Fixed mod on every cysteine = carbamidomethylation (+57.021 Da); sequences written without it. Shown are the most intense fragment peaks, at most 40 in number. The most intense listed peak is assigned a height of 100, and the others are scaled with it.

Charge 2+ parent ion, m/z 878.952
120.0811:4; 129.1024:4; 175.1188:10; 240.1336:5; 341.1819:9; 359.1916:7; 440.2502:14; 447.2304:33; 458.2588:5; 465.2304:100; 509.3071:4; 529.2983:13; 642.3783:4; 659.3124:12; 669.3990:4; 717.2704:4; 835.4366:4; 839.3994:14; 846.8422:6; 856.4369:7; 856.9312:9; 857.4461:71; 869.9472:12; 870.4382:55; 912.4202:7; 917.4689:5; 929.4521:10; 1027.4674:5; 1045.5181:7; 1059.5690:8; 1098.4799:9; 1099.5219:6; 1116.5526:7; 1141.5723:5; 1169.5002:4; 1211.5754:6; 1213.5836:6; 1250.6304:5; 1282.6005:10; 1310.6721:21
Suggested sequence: [Carbamyl]-TITVALADGGRPDNTGR, confident, 99%
Formula: C71H121N25O27
Calculated mass: 1755.8864 Da
Matched intensity: 64%
Cleavages seen: 8 of 16
Source protein: Alanine--tRNA ligase, cytoplasmic (AARS1, P49588)
Measured neutral mass: 1755.889 Da
What each peak is:
- y1, 175.12
- y4, 447.23
- y6, 659.31
- y9, 929.45
- y9++, 465.23
- b3, 359.19
- b4, 458.26
- b5, 529.30
- b6, 642.38
- b13, 1310.67
- y9-NH3, 912.42
- y11-NH3, 1098.48
- y12-NH3, 1211.58
- y13-NH3, 1282.60
- b2-H2O, 240.13
- b3-H2O, 341.18
- b4-H2O, 440.25
- precursor-H2O++, 869.95
- precursor-NH3++, 870.44

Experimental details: The sample was prepared from Homo sapiens. Digest: trypsin. Fragmented by HCD.